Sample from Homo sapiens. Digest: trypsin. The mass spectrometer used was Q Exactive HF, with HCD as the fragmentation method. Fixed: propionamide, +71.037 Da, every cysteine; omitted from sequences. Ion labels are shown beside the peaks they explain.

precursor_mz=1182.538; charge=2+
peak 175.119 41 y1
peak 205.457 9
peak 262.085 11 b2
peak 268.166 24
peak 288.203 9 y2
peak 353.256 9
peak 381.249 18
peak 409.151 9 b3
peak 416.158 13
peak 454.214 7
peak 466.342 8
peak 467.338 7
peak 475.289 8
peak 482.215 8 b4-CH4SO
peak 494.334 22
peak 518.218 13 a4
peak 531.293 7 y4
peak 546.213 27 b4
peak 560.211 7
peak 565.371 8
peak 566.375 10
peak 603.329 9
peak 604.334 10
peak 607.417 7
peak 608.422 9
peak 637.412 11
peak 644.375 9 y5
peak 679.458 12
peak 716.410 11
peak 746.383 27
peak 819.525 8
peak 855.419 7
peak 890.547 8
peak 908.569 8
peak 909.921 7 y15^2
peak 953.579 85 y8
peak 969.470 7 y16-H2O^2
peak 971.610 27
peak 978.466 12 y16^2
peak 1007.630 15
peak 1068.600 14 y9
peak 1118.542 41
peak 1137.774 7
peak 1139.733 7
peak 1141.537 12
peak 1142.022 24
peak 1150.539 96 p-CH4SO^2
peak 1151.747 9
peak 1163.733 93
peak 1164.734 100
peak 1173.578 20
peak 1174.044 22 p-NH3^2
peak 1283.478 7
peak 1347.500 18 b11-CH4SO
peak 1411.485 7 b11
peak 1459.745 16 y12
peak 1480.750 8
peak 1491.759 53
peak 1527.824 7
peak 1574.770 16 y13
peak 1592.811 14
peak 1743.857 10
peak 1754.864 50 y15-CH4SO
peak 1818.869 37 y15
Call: NM[+15.9949]FHPM[+15.9949]DFEDDPLVLNEIR
Estimated confidence: firm
Mods: oxidation on M2 and oxidation on M6; Chemical formula: C103H154N26O34S2; Calculated monoisotopic mass: 2363.0562 Da; Bond coverage: 11 of 18; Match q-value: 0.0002; Taxon: Homo sapiens; Residues whose order the peaks leave open: N1-M2, P5-M6, F8-D10, P12-V14, N16-E17